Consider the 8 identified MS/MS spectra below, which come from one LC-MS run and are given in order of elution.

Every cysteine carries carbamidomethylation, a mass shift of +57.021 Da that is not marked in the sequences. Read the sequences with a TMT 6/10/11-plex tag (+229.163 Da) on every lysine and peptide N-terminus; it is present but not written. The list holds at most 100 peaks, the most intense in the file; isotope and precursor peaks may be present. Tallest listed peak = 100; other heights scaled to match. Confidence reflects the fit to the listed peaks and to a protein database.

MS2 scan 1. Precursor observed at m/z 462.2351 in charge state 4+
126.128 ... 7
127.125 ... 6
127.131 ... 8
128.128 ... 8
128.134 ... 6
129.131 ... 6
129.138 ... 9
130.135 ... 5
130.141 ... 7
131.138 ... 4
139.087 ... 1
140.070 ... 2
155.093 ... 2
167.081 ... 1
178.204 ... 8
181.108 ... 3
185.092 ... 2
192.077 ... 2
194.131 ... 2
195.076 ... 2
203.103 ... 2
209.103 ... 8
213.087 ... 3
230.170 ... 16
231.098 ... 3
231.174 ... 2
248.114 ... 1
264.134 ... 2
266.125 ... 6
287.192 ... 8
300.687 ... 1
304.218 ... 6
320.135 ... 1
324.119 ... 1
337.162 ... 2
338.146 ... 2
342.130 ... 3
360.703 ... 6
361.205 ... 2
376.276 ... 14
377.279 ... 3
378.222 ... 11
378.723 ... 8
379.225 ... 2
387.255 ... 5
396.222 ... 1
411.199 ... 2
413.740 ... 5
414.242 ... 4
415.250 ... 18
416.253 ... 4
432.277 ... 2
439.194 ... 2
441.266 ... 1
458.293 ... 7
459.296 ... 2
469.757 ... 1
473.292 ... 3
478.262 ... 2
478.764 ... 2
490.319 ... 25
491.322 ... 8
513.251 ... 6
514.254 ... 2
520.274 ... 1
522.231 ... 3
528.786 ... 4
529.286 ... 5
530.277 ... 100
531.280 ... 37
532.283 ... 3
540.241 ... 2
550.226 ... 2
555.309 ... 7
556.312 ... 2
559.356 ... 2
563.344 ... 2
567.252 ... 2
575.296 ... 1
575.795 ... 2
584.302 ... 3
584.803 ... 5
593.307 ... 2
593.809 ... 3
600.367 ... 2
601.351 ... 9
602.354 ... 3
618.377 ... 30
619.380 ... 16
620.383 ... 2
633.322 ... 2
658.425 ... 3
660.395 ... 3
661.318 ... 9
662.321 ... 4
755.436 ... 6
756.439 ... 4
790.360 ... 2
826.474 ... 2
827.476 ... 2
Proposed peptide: GQDMETEAHQNK (99%)
Precursor error: +1.1 ppm | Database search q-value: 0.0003 | Organism: Mus musculus | Order not shown by the fragments: none
Assignments: tag reporter = 126.128 | tag reporter = 127.125 | tag reporter = 127.131 | tag reporter = 128.128 | tag reporter = 128.134 | tag reporter = 129.131 | tag reporter = 129.138 | tag reporter = 130.135 | tag reporter = 130.141 | tag reporter = 131.138 | internal-AH-CO = 181.108 | internal-ET-CO = 203.103 | internal-AH = 209.103 | internal-ET-H2O = 213.087 | whole tag = 230.170 | internal-ET = 231.098 | whole tag M+1 = 231.174 | internal-HQ = 266.125 | b1 = 287.192 | internal-EAH-H2O = 320.135 | internal-AHQ = 337.162 | internal-EAH = 338.146 | y1 = 376.276 | y1 M+1 = 377.279 | y4 2+ = 378.222 | y4 2+ M+1 = 378.723 | y4 2+ M+2 = 379.225 | a2 = 387.255 | y5 2+ = 413.740 | y5 2+ M+1 = 414.242 | b2 = 415.250 | b2 M+1 = 416.253 | internal-TEAH = 439.194 | y2-NH3 = 473.292 | y6 2+ = 478.262 | y6 2+ M+1 = 478.764 | y2 = 490.319 | y2 M+1 = 491.322 | b3-NH3 = 513.251 | b3-NH3 M+1 = 514.254 | y7-NH3 2+ = 520.274 | y7 2+ = 528.786 | y7 2+ M+1 = 529.286 | b3 = 530.277 | b3 M+1 = 531.280 | b3 M+2 = 532.283 | y8-H2O 2+ = 584.302 | y8 2+ = 593.307 | y3-H2O = 600.367 | y3-NH3 = 601.351 | y3-NH3 M+1 = 602.354 | y3 = 618.377 | y3 M+1 = 619.380 | y3 M+2 = 620.383 | a4 = 633.322 | b4 = 661.318 | b4 M+1 = 662.321 | y4 = 755.436 | y4 M+1 = 756.439 | b5 = 790.360 | y5 = 826.474 | y5 M+1 = 827.476

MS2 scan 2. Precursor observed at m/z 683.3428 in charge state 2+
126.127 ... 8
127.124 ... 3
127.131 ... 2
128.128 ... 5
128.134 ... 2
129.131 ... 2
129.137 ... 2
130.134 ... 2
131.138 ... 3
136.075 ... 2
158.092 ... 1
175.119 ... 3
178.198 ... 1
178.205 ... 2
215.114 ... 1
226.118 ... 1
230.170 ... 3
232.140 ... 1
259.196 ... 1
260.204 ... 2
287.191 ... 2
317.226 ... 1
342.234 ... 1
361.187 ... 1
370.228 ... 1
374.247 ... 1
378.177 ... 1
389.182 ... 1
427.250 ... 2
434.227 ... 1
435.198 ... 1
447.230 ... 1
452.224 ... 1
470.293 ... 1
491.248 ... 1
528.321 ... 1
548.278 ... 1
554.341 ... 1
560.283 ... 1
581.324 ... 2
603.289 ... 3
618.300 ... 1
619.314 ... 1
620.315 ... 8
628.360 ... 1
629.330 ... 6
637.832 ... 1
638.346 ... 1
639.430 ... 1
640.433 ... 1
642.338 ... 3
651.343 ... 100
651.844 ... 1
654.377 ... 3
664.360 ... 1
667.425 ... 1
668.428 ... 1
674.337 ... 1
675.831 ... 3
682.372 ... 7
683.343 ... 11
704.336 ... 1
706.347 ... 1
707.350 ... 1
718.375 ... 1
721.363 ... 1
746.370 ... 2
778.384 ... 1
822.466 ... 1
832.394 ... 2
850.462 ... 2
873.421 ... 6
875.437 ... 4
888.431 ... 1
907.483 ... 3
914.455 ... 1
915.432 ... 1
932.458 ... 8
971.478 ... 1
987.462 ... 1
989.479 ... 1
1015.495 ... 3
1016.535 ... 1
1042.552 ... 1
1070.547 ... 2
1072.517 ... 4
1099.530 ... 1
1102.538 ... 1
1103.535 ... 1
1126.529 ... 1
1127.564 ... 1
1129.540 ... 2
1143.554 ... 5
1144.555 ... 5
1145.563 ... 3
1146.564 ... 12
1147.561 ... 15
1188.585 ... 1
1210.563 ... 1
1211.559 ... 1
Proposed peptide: GM[Oxidation]GPGTPAGYGR (99%)
Precursor error: +0.1 ppm | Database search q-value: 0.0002 | Organism: Mus musculus | Order not shown by the fragments: P7-A8
Assignments: tag reporter = 126.127 | tag reporter = 127.124 | tag reporter = 127.131 | tag reporter = 128.128 | tag reporter = 128.134 | tag reporter = 129.131 | tag reporter = 129.137 | tag reporter = 130.134 | tag reporter = 131.138 | immonium Y = 136.075 | y1-NH3 = 158.092 | y1 = 175.119 | y2-NH3 = 215.114 | whole tag = 230.170 | y2 = 232.140 | a1 = 259.196 | b1 = 287.191 | y7 2+ = 361.187 | b2-CH4SO = 370.228 | y3-NH3 = 378.177 | b3-CH4SO = 427.250 | b2 = 434.227 | y4-NH3 = 435.198 | y4 = 452.224 | b3 = 491.248 | b5-CH4SO = 581.324 | y6-NH3 = 603.289 | y6 = 620.315 | p-CH4SO 2+ = 651.343 | p-CH4SO 2+ M+1 = 651.844 | p-H2O 2+ = 674.337 | b6-CH4SO = 682.372 | p 2+ = 683.343 | y7-NH3 = 704.336 | a6 = 718.375 | y7 = 721.363 | b6 = 746.370 | y8 = 778.384 | b8-CH4SO = 850.462 | y9 = 875.437 | b9-CH4SO = 907.483 | b8 = 914.455 | y10-NH3 = 915.432 | y10 = 932.458 | b9 = 971.478 | y11-CH4SO = 1015.495 | b10-CH4SO = 1070.547 | b11-CH4SO = 1127.564

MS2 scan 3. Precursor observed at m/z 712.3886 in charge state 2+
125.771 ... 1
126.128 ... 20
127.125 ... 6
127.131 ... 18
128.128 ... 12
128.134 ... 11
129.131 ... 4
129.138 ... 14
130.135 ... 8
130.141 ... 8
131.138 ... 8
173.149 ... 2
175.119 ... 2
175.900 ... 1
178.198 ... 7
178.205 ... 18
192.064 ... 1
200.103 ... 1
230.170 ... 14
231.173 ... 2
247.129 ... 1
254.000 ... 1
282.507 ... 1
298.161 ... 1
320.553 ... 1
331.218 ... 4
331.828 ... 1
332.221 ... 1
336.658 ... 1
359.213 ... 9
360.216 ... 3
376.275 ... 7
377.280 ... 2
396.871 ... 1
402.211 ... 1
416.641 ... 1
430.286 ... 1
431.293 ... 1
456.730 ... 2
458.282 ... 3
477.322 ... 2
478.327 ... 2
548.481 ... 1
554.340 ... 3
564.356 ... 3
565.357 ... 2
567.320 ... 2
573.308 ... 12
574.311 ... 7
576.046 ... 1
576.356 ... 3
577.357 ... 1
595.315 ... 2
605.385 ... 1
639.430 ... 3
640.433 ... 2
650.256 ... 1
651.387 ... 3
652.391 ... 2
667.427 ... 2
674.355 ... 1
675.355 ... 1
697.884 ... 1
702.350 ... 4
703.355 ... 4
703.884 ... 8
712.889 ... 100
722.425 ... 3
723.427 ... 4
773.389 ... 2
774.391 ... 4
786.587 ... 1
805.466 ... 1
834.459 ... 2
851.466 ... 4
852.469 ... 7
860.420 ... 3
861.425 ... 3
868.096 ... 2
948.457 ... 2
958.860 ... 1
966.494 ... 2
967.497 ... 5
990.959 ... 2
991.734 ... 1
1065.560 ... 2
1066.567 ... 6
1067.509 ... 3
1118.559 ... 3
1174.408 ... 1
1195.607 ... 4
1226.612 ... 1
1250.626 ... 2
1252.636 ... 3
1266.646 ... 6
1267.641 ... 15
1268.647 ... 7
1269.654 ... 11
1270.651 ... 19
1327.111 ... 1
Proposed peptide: EVDEASSTK (99%)
Precursor error: +1.3 ppm | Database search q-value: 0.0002 | Organism: Mus musculus | Order not shown by the fragments: none
Assignments: tag reporter = 126.128 | tag reporter = 127.125 | tag reporter = 127.131 | tag reporter = 128.128 | tag reporter = 128.134 | tag reporter = 129.131 | tag reporter = 129.138 | tag reporter = 130.135 | tag reporter = 130.141 | tag reporter = 131.138 | whole tag = 230.170 | whole tag M+1 = 231.173 | a1 = 331.218 | a1 M+1 = 332.221 | b1 = 359.213 | b1 M+1 = 360.216 | y1 = 376.275 | y1 M+1 = 377.280 | a2 = 430.286 | b2 = 458.282 | y2 = 477.322 | y3 = 564.356 | b3 = 573.308 | b3 M+1 = 574.311 | y4 = 651.387 | y4 M+1 = 652.391 | a4 = 674.355 | a4 M+1 = 675.355 | b4 = 702.350 | b4 M+1 = 703.355 | y5 = 722.425 | b5 = 773.389 | y6 = 851.466 | b6 = 860.420 | b6 M+1 = 861.425 | y7 = 966.494 | y8 = 1065.560

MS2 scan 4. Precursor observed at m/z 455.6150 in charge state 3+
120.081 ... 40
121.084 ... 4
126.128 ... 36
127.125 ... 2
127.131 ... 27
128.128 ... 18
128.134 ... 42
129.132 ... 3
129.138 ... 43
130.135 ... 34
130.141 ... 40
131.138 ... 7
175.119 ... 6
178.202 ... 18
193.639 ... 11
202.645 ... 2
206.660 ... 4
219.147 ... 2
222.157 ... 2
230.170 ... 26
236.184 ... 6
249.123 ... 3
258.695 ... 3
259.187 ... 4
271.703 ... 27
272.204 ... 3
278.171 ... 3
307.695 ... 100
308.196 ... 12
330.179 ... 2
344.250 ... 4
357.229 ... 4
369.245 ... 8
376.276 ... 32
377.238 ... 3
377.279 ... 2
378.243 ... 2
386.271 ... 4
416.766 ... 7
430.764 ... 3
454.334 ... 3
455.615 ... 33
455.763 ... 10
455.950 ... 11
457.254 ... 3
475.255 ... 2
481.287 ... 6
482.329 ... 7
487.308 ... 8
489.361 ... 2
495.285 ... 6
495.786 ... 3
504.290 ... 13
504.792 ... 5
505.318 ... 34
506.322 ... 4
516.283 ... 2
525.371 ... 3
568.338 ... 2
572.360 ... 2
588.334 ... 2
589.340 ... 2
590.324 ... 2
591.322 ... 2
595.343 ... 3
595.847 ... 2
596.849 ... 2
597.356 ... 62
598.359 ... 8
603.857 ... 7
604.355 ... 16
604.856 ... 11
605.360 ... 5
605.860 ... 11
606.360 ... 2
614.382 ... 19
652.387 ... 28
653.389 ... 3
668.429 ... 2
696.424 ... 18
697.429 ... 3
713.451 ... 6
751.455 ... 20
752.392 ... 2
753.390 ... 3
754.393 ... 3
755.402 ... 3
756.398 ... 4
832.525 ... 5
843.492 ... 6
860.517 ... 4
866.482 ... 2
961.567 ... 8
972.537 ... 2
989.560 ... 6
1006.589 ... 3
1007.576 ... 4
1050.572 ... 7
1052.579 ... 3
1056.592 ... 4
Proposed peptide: RLDVFEK (99%)
Precursor error: +0.2 ppm | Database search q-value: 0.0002 | Organism: Mus musculus | Order not shown by the fragments: none
Assignments: immonium F = 120.081 | immonium F M+1 = 121.084 | tag reporter = 126.128 | tag reporter = 127.125 | tag reporter = 127.131 | tag reporter = 128.128 | tag reporter = 128.134 | tag reporter = 129.132 | tag reporter = 129.138 | tag reporter = 130.135 | tag reporter = 130.141 | tag reporter = 131.138 | b1 2+ = 193.639 | whole tag = 230.170 | b3 2+ = 307.695 | b3 2+ M+1 = 308.196 | b4 2+ = 357.229 | y1 = 376.276 | y1 M+1 = 377.279 | b1 = 386.271 | b5 2+ = 430.764 | p 3+ = 455.615 | p 3+ M+1 = 455.950 | internal-LDVF = 475.255 | b2-NH3 = 482.329 | y2-H2O = 487.308 | b6 2+ = 495.285 | b6 2+ M+1 = 495.786 | y2 = 505.318 | y2 M+1 = 506.322 | b3-NH3 = 597.356 | b3-NH3 M+1 = 598.359 | b3 = 614.382 | y3 = 652.387 | y3 M+1 = 653.389 | b4-NH3 = 696.424 | b4-NH3 M+1 = 697.429 | b4 = 713.451 | y4 = 751.455 | a5 = 832.525 | b5-NH3 = 843.492 | b5 = 860.517 | y5 = 866.482 | a6 = 961.567 | b6-NH3 = 972.537 | b6 = 989.560

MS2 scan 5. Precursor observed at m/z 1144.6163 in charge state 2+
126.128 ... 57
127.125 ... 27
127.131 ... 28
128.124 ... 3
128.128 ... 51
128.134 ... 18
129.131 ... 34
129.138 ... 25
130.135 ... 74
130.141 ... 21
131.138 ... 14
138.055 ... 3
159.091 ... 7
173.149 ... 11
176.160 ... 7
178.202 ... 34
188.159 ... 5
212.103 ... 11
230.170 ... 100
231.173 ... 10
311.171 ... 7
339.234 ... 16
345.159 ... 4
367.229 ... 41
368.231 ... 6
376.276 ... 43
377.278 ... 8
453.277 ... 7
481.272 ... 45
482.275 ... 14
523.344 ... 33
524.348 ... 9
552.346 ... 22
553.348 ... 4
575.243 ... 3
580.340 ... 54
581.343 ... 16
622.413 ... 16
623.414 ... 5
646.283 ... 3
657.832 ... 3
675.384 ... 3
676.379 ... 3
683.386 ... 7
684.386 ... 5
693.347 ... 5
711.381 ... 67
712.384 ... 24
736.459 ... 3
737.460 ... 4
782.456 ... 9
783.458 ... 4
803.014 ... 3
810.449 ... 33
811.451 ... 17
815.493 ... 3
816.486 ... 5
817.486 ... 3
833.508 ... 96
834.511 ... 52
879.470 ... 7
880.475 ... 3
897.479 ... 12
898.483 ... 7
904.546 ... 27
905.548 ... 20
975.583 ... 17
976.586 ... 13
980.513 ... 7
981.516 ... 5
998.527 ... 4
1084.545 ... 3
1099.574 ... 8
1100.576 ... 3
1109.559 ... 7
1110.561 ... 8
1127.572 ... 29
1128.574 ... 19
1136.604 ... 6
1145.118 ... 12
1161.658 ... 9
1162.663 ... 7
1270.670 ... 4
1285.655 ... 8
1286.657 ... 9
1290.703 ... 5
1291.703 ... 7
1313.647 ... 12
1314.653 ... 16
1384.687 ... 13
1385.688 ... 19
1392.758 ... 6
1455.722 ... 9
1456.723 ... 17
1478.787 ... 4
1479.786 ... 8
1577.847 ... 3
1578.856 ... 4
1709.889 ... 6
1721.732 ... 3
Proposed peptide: HNVMVSTEWAAPNVFK (99%)
Precursor error: -0.4 ppm | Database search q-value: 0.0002 | Order not shown by the fragments: none
Assignments: tag reporter = 126.128 | tag reporter = 127.125 | tag reporter = 127.131 | tag reporter = 128.124 | tag reporter = 128.128 | tag reporter = 128.134 | tag reporter = 129.131 | tag reporter = 129.138 | tag reporter = 130.135 | tag reporter = 130.141 | tag reporter = 131.138 | immonium W = 159.091 | internal-PN = 212.103 | whole tag = 230.170 | whole tag M+1 = 231.173 | internal-PNV = 311.171 | a1 = 339.234 | internal-NVM = 345.159 | b1 = 367.229 | b1 M+1 = 368.231 | y1 = 376.276 | y1 M+1 = 377.278 | a2 = 453.277 | b2 = 481.272 | b2 M+1 = 482.275 | y2 = 523.344 | y2 M+1 = 524.348 | a3 = 552.346 | a3 M+1 = 553.348 | b3 = 580.340 | b3 M+1 = 581.343 | y3 = 622.413 | y3 M+1 = 623.414 | a4 = 683.386 | a4 M+1 = 684.386 | b4 = 711.381 | b4 M+1 = 712.384 | y4 = 736.459 | a5 = 782.456 | a5 M+1 = 783.458 | b5 = 810.449 | b5 M+1 = 811.451 | y5-NH3 = 816.486 | y5-NH3 M+1 = 817.486 | y5 = 833.508 | y5 M+1 = 834.511 | b6-H2O = 879.470 | b6-H2O M+1 = 880.475 | b6 = 897.479 | b6 M+1 = 898.483 | y6 = 904.546 | y6 M+1 = 905.548 | y7 = 975.583 | y7 M+1 = 976.586 | b7-H2O = 980.513 | b7-H2O M+1 = 981.516 | b7 = 998.527 | a8 = 1099.574 | a8 M+1 = 1100.576 | b8-H2O = 1109.559 | b8-H2O M+1 = 1110.561 | b8 = 1127.572 | b8 M+1 = 1128.574 | y8 = 1161.658 | y8 M+1 = 1162.663 | a9 = 1285.655 | a9 M+1 = 1286.657 | y9 = 1290.703 | y9 M+1 = 1291.703 | b9 = 1313.647 | b9 M+1 = 1314.653 | b10 = 1384.687 | b10 M+1 = 1385.688 | b11 = 1455.722 | y11 = 1478.787 | y12 = 1577.847 | y12 M+1 = 1578.856

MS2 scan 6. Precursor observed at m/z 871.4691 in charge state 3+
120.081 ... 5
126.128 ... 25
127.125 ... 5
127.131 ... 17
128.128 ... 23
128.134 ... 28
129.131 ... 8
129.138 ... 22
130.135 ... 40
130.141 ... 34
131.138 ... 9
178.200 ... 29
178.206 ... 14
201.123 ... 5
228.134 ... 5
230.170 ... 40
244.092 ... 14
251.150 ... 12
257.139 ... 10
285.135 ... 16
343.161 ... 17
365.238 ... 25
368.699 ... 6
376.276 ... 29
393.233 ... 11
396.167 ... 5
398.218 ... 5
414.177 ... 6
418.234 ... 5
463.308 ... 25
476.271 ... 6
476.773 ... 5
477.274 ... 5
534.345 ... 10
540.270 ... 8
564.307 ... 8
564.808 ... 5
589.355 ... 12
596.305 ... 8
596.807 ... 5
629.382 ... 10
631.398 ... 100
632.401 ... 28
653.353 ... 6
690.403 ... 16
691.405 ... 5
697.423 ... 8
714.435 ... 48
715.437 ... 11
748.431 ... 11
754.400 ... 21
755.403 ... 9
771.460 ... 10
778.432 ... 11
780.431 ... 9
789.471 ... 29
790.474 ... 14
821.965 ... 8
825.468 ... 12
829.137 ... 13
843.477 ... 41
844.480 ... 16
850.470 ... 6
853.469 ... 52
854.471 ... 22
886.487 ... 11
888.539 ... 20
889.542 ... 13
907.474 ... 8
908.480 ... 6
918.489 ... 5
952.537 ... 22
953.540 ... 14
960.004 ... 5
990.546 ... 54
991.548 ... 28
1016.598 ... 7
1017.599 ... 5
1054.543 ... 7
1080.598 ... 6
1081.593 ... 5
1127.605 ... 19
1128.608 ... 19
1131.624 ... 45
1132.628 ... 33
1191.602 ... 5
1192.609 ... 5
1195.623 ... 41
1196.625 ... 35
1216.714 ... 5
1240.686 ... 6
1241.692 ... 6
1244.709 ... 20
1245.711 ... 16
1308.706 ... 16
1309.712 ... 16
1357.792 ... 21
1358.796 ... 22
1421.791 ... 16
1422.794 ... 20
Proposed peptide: YM[Oxidation]LTVVQDILHFEM[Oxidation]PASK (99%)
Precursor error: +2.3 ppm | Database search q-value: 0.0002 | Organism: Mus musculus | Order not shown by the fragments: none
Assignments: immonium F = 120.081 | tag reporter = 126.128 | tag reporter = 127.125 | tag reporter = 127.131 | tag reporter = 128.128 | tag reporter = 128.134 | tag reporter = 129.131 | tag reporter = 129.138 | tag reporter = 130.135 | tag reporter = 130.141 | tag reporter = 131.138 | whole tag = 230.170 | internal-VQD = 343.161 | a1 = 365.238 | y1 = 376.276 | b1 = 393.233 | internal-HFE-H2O = 396.167 | internal-LHF = 398.218 | internal-HFE = 414.177 | y2 = 463.308 | b2-CH4SO = 476.271 | y3 = 534.345 | b2 = 540.270 | y8-CH4SO 2+ = 564.307 | y8-CH4SO 2+ M+1 = 564.808 | b3-CH4SO = 589.355 | y8 2+ = 596.305 | y8 2+ M+1 = 596.807 | y4 = 631.398 | y4 M+1 = 632.401 | b3 = 653.353 | b4-CH4SO = 690.403 | b4-CH4SO M+1 = 691.405 | y5-CH4SO = 714.435 | y5-CH4SO M+1 = 715.437 | b4 = 754.400 | b4 M+1 = 755.403 | y5 = 778.432 | b5-CH4SO = 789.471 | b5-CH4SO M+1 = 790.474 | a5 = 825.468 | y6-CH4SO = 843.477 | y6-CH4SO M+1 = 844.480 | b5 = 853.469 | b5 M+1 = 854.471 | b6-CH4SO = 888.539 | b6-CH4SO M+1 = 889.542 | y6 = 907.474 | y6 M+1 = 908.480 | b6 = 952.537 | b6 M+1 = 953.540 | y7-CH4SO = 990.546 | y7-CH4SO M+1 = 991.548 | b7-CH4SO = 1016.598 | b7-CH4SO M+1 = 1017.599 | y7 = 1054.543 | b7 = 1080.598 | b7 M+1 = 1081.593 | y8-CH4SO = 1127.605 | y8-CH4SO M+1 = 1128.608 | b8-CH4SO = 1131.624 | b8-CH4SO M+1 = 1132.628 | y8 = 1191.602 | y8 M+1 = 1192.609 | b8 = 1195.623 | b8 M+1 = 1196.625 | y9-CH4SO = 1240.686 | y9-CH4SO M+1 = 1241.692 | b9-CH4SO = 1244.709 | b9-CH4SO M+1 = 1245.711 | b9 = 1308.706 | b9 M+1 = 1309.712 | b10-CH4SO = 1357.792 | b10-CH4SO M+1 = 1358.796 | b10 = 1421.791 | b10 M+1 = 1422.794

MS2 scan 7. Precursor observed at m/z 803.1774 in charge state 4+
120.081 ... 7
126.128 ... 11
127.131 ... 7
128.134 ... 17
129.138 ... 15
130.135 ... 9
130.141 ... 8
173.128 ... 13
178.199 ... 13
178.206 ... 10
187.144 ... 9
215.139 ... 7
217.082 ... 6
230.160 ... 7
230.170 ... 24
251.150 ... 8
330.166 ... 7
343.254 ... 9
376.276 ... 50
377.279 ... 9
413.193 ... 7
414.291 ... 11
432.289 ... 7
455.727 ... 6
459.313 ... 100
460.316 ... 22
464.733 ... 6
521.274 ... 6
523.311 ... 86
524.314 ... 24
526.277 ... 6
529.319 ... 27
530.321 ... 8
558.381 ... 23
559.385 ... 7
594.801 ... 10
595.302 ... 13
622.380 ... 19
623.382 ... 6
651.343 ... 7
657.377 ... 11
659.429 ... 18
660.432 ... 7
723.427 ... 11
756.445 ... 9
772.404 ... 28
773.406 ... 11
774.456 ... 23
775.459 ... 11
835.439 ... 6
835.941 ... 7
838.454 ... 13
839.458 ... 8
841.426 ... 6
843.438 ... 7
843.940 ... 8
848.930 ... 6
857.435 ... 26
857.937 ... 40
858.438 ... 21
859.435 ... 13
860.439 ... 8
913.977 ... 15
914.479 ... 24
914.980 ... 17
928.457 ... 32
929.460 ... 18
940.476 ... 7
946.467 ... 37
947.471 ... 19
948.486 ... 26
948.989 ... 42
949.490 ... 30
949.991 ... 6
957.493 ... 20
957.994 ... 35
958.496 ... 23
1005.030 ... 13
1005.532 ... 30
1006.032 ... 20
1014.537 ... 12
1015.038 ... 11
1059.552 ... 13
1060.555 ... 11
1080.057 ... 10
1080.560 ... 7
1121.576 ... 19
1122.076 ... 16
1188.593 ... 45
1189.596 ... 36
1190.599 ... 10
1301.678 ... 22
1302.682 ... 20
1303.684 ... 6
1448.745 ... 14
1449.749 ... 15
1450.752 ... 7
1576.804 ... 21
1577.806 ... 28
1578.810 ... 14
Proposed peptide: LADQDSSIEIFQHISLMTLDTVM[Oxidation]K (99%)
Precursor error: +1.2 ppm | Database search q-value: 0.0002 | Organism: Mus musculus | Order not shown by the fragments: L16-L19
Assignments: immonium F = 120.081 | tag reporter = 126.128 | tag reporter = 127.131 | tag reporter = 128.134 | tag reporter = 129.138 | tag reporter = 130.135 | tag reporter = 130.141 | internal-TL-CO = 187.144 | internal-TL = 215.139 | internal-DT = 217.082 | whole tag = 230.170 | internal-HI = 251.150 | internal-SIE = 330.166 | b1 = 343.254 | y1 = 376.276 | y1 M+1 = 377.279 | internal-FQH = 413.193 | b2 = 414.291 | y2-CH4SO = 459.313 | y2-CH4SO M+1 = 460.316 | y2 = 523.311 | y2 M+1 = 524.314 | internal-IFQH = 526.277 | b3 = 529.319 | b3 M+1 = 530.321 | y3-CH4SO = 558.381 | y3-CH4SO M+1 = 559.385 | y3 = 622.380 | y3 M+1 = 623.382 | b4 = 657.377 | y4-CH4SO = 659.429 | y4-CH4SO M+1 = 660.432 | y4 = 723.427 | b5 = 772.404 | b5 M+1 = 773.406 | y5-CH4SO = 774.456 | y5-CH4SO M+1 = 775.459 | y5 = 838.454 | y5 M+1 = 839.458 | b6-H2O = 841.426 | b13-NH3 2+ = 848.930 | b13 2+ = 857.435 | b13 2+ M+1 = 857.937 | b13 2+ M+2 = 858.438 | b14 2+ = 913.977 | b14 2+ M+1 = 914.479 | b14 2+ M+2 = 914.980 | b7-H2O = 928.457 | b7-H2O M+1 = 929.460 | b7 = 946.467 | b7 M+1 = 947.471 | b15-H2O 2+ = 948.486 | b15-NH3 2+ = 948.989 | b15-NH3 2+ M+1 = 949.490 | b15-NH3 2+ M+2 = 949.991 | b15 2+ = 957.493 | b15 2+ M+1 = 957.994 | b15 2+ M+2 = 958.496 | b16-H2O 2+ = 1005.030 | b16-NH3 2+ = 1005.532 | b16-NH3 2+ M+1 = 1006.032 | b8 = 1059.552 | b8 M+1 = 1060.555 | b18-NH3 2+ = 1121.576 | b18-NH3 2+ M+1 = 1122.076 | b9 = 1188.593 | b9 M+1 = 1189.596 | b9 M+2 = 1190.599 | b10 = 1301.678 | b10 M+1 = 1302.682 | b10 M+2 = 1303.684 | b11 = 1448.745 | b11 M+1 = 1449.749 | b11 M+2 = 1450.752 | b12 = 1576.804 | b12 M+1 = 1577.806 | b12 M+2 = 1578.810

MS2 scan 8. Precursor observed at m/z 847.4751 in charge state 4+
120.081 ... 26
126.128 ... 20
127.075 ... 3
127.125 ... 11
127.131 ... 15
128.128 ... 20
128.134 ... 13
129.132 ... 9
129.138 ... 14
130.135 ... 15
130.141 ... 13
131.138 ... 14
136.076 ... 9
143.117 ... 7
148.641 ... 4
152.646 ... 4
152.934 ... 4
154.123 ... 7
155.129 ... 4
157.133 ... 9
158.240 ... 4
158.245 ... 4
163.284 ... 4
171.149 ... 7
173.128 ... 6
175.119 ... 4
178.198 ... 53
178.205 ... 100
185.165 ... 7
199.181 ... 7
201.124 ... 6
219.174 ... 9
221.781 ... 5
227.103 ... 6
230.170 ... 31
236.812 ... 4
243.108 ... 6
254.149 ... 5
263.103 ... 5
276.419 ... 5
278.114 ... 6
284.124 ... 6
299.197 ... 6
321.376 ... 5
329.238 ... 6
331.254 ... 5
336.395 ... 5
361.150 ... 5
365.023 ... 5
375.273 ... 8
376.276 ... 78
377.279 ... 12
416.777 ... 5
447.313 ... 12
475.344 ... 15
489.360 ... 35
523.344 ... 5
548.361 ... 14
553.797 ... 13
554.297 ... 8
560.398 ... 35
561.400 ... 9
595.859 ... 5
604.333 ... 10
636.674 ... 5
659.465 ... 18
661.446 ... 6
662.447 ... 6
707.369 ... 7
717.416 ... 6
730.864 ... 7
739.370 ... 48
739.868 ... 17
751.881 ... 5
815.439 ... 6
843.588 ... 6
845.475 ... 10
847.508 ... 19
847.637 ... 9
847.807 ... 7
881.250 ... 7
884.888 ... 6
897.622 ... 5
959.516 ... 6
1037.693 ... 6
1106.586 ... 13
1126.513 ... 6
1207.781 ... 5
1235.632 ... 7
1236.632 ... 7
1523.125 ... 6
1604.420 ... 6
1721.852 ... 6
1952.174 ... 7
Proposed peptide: VAGM[Oxidation]LQNFEGNAVAAIAGGLVDAEALVALK (90%)
Precursor error: +0.8 ppm | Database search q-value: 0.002 | Organism: Mus musculus | Order not shown by the fragments: A2-M4, G10-E24, A25-L26
Assignments: immonium F = 120.081 | tag reporter = 126.128 | tag reporter = 127.125 | tag reporter = 127.131 | tag reporter = 128.128 | tag reporter = 128.134 | tag reporter = 129.132 | tag reporter = 129.138 | tag reporter = 130.135 | tag reporter = 130.141 | tag reporter = 131.138 | whole tag = 230.170 | internal-GNA = 243.108 | b1 = 329.238 | y1 = 376.276 | y1 M+1 = 377.279 | y2 = 489.360 | y3 = 560.398 | y3 M+1 = 561.400 | b4 = 604.333 | y4 = 659.465 | b5 = 717.416 | y6 = 843.588 | b6 = 845.475 | b7 = 959.516 | b8 = 1106.586 | b9 = 1235.632 | b9 M+1 = 1236.632

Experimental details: organism=Mus musculus. Sample details: run type: fraction series; material: liver; genotype: Hlcs floxed; time: 24 h fasted; tmt mix: eGFP-injected control and iCre-injected Hlcs liver knockout; fraction: 10. Proteins were cut into peptides with trypsin. Which instrument and fragmentation? Orbitrap Fusion Lumos and HCD.